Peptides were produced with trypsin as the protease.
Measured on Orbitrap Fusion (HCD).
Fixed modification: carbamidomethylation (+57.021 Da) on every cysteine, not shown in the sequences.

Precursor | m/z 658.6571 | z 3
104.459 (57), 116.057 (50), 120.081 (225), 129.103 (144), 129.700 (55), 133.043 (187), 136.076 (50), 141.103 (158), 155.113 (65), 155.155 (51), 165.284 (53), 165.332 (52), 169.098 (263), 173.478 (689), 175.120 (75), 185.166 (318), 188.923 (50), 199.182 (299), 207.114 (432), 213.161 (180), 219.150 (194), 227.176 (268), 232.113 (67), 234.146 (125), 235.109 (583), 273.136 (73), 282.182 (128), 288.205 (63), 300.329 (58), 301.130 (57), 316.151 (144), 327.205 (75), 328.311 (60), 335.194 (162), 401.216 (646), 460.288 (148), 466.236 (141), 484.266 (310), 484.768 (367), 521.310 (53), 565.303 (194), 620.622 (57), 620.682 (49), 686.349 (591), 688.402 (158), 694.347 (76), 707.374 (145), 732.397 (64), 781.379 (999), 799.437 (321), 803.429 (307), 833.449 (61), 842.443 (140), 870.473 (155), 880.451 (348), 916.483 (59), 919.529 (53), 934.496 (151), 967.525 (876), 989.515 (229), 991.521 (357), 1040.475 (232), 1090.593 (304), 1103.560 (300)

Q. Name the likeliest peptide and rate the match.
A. FVKDLETTCVSEVMTSK [0.99]

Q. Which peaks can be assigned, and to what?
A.
m/z 781.379: y7
m/z 880.451: y8
m/z 1040.475: y9
m/z 120.081: immonium F
m/z 219.150: a2
m/z 565.303: y5
m/z 133.043: immonium C(cam)
m/z 335.194: y3
m/z 934.496: b8
m/z 316.151: int. VSE
m/z 129.103: y1-H2O
m/z 466.236: y4
m/z 234.146: y2
m/z 694.347: y6
m/z 732.397: b6
m/z 833.449: b7
m/z 916.483: b8-H2O
Further peaks fit a co-eluting peptide: LVNWDEVATRL, 2+, precursor 658.35. Ions: b2 213.161, y2 288.205, b3 327.205, y4 460.288, y6 688.402, y7 803.429, y8 989.515, y9 1103.560